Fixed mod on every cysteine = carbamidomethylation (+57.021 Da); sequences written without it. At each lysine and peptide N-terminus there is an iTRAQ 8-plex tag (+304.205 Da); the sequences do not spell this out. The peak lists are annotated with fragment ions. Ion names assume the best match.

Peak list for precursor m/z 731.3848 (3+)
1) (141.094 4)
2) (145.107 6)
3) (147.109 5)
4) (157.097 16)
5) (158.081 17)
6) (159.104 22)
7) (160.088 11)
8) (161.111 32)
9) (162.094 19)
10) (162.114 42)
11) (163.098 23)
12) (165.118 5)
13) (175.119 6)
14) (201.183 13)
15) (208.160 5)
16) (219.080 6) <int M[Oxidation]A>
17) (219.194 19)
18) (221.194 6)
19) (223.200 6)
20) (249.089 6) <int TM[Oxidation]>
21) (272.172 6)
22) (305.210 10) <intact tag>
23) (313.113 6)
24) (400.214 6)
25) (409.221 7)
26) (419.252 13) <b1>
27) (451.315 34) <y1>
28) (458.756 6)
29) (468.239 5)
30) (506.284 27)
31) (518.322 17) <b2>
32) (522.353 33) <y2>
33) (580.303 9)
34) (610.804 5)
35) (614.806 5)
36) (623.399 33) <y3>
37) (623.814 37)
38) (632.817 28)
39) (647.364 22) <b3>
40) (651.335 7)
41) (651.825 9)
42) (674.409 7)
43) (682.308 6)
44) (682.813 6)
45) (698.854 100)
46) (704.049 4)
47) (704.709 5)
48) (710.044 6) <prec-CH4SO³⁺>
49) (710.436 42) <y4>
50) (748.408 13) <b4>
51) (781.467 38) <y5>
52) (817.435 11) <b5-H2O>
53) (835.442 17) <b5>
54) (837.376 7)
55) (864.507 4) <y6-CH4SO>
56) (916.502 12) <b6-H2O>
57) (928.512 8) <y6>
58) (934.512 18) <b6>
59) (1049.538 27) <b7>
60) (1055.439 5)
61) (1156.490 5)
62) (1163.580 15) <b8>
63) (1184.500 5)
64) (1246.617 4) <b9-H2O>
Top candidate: NVQ[Deamidated]TSVDNTM[Oxidation]ASTAK
Assignment confidence: confident, 99%
Modifications: deamidation on Q3 and oxidation on M10
Monoisotopic mass: 2191.1252 Da
Precursor mass error: +3.4 ppm
Matched intensity: 41%
Bonds covered: 14 of 14
From protein: Uncharacterized protein (PHATRDRAFT_42663, B7FP39)
Residues: 301-315
Protein's organism: Phaeodactylum tricornutum
Neutral mass: 2191.133 Da
Order taken from the database: none

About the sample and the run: Species: Phaeodactylum tricornutum. Proteolysis: trypsin. What were the spectra measured on? LTQ Orbitrap Velos.